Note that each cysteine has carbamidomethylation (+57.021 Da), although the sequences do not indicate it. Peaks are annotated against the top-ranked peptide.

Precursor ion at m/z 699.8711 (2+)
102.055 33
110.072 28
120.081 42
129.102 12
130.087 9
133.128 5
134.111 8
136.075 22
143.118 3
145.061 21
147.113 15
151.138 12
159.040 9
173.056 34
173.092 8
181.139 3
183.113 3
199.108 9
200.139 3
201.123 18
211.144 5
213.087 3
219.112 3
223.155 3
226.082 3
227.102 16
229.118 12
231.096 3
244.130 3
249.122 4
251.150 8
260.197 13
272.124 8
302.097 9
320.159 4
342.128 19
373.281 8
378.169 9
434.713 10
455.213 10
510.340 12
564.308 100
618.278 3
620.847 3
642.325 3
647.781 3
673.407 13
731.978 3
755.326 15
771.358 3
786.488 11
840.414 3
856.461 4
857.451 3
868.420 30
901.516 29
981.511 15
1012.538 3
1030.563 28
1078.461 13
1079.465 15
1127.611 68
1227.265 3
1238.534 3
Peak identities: y1 = 147.113 | y2 = 260.197 | y3 = 373.281 | y4 = 510.340 | y5 = 673.407 | y6 = 786.488 | y7 = 901.516 | y8 = 1030.563 | y9 = 1127.611 | y9 2+ = 564.308 | y10 2+ = 620.847 | b1 = 159.040 | b2 = 272.124 | y1-H2O = 129.102 | y1-NH3 = 130.087 | y8-H2O = 1012.538 | a2 = 244.130 | int. PE-CO = 199.108 | int. DL-CO = 201.123 | int. LP = 211.144 | int. HL-CO = 223.155 | int. PE = 227.102 | int. DL = 229.118 | int. HL = 251.150 | int. PED = 342.128 | int. LPED = 455.213 | int. PEDLY = 618.278 | Imm-E = 102.055 | Imm-H = 110.072 | Imm-Y = 136.075
Proposed sequence: [Carbamyl]-DLPEDLYHLIK [very high]
PTMs: carbamylation on the N-terminus
Precursor error: +6.1 ppm
From protein: Small ribosomal subunit protein uS15 (RPS13, P62277)
Order taken from the database: none

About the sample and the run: The biological material was derived from Homo sapiens. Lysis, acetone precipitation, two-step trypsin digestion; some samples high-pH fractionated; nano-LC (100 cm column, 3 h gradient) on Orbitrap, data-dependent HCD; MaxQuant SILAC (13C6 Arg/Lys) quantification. Recorded for this sample: strain: HCA2-hTert; material: primary fibroblasts; genotype: wild type; treatment: heavy SILAC labeling (13C6 Arg, 13C6 Lys); time: 4 days of labeling; medium: SILAC MEM with 15% dialyzed FBS; setting: confluent quiescent culture; fraction: 4. Dissociation method: HCD.